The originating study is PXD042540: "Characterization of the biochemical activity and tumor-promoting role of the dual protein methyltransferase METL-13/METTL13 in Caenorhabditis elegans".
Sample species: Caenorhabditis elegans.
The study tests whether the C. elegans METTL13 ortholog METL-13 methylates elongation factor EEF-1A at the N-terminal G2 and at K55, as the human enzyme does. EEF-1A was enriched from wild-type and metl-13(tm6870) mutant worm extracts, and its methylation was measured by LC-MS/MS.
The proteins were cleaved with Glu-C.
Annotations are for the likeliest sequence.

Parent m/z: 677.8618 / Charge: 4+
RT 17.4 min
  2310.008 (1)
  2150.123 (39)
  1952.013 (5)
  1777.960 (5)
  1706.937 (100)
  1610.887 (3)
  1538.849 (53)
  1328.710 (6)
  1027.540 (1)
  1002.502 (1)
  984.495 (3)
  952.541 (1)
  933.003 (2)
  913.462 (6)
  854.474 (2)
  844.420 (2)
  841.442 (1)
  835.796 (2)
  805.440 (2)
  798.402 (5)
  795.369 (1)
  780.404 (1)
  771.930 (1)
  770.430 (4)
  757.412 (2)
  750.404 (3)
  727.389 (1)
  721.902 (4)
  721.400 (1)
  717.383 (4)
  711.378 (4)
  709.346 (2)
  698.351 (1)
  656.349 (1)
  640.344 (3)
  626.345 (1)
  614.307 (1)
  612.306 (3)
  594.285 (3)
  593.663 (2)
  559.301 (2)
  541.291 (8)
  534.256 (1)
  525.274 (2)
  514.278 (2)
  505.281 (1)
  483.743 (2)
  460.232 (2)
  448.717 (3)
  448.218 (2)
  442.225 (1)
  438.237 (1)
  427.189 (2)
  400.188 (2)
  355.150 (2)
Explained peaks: y5 = 640.344 | y6 +A = 711.378 | y9 +VAA = 952.541 | y13 = 1328.710 | y14^2 +I = 721.400 | y15 +P = 1538.849 | y16^2 +A = 805.440 | y17 +P = 1706.937 | y18 +A = 1777.960 | y19^2 +S = 933.003 | y20 +S = 1952.013 | y22 +PT = 2150.123 | y22^3 = 717.383 | y23^3 +V = 750.404 | y26^3 +TAT = 841.442 | b5 = 460.232 | b6 +V = 559.301 | b7 +P = 656.349 | b8 +T = 757.412 | b9 +S = 844.420 | b11 +SA = 1002.502 | b27^3 = 854.474 | b5-H2O = 442.225 | b6-H2O = 541.291 | b10-H2O = 913.462 | b11-H2O = 984.495
Call: SVTATVPTSSAPAPISFAAVAAAAHRKE
Conf.: 99%
Alternatives: none in contention
Modifications: none
Precursor mass error: -4.1 ppm
Explained intensity: 82%
Bond coverage: 16 of 27
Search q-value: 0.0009
Neutral mass: 2707.418 Da
Order not fixed by the main ion series: S1-V2, T3-T5, S16-A19, V20-A22, A24-K27